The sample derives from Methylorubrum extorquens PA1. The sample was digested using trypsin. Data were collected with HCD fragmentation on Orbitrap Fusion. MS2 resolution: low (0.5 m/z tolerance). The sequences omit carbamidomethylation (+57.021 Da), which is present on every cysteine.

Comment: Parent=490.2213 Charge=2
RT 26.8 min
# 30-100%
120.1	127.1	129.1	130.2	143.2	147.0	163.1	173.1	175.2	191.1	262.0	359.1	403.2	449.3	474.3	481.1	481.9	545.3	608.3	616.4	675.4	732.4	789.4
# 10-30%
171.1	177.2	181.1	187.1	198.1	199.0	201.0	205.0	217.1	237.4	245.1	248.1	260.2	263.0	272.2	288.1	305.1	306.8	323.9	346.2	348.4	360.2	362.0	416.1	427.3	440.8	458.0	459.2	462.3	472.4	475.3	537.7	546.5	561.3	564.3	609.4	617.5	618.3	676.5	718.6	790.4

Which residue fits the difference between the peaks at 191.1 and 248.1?
The difference is 57.0, which corresponds to glycine (G), residue mass 57.0.

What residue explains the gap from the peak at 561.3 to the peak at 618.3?
The gap amounts to 57.0; the matching residue is glycine (G) at residue mass 57.0.

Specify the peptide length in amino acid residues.
Its length is 11 residues.

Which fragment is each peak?
120.1 (imm F), 789.4 (y10), 163.1 (a1), 732.4 (y9), 403.2 (y4), 191.1 (b1), 481.1 (prec-H2O^2), 474.3 (y5), 175.2 (y1), 675.4 (y8), 248.1 (b2), 618.3 (y7), 790.4 (y10 iso1), 346.2 (y3), 561.3 (y6), 305.1 (b3), 272.2 (y2-NH3 or y6-H2O^2)

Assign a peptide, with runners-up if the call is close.
1) (carb)-FGGGGSAGGNR (confidence 0.90)

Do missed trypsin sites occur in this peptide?
None were missed.

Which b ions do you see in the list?
b1, b2 and b3.

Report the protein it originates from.
Putative transcriptional regulator, cold shock protein (TK0001_2794, A0A1P8QSU0), residues 36 to 46; it is shared, with other genes numbering 1.

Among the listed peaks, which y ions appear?
y1, y3, y4, y5, y6, y7, y8, y9 and y10.